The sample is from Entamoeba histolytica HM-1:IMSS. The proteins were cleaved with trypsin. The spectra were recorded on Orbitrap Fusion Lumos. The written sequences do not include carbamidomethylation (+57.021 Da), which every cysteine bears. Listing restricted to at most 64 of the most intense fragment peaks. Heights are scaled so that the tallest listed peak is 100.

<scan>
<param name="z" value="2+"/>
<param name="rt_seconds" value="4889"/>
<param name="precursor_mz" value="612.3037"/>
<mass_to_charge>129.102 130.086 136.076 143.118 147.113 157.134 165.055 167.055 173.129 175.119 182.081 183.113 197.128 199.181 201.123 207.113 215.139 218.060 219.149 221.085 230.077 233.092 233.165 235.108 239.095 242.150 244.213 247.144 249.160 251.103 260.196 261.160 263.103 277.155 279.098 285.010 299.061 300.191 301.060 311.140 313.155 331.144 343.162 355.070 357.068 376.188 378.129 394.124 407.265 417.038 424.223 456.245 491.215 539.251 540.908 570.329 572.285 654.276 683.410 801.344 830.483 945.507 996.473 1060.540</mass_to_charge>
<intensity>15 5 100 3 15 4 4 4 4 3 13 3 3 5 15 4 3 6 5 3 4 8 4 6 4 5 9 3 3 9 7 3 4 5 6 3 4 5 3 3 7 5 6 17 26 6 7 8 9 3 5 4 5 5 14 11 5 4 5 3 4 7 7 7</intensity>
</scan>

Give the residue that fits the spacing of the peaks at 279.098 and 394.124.
A difference of 115.026 is observed; it matches aspartate (D), residue mass 115.027.

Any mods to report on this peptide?
None to report.

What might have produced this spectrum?
1. YDDFLYFIK (99%)

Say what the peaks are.
y1: 147.113
y2: 260.196
y3: 407.265
y4: 570.329
y5: 683.410
y6: 830.483
y7: 945.507
y8: 1060.540
b2: 279.098
b3: 394.124
b5: 654.276
y1-H2O: 129.102
y1-NH3: 130.086
y4-NH3++: 277.155
a2: 251.103
internal FL-CO: 233.165
internal DF-CO: 235.108
internal FL: 261.160
internal DF: 263.103
internal YF: 311.140
internal DFL: 376.188
internal DDF: 378.129
internal FLY: 424.223
internal DDFL: 491.215
internal DFLY: 539.251
imm(Y): 136.076

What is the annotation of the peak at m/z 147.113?
The signal at m/z 147.113 corresponds to y1, namely the last residue (K), charge 1+.

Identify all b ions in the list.
b2, b3 and b5.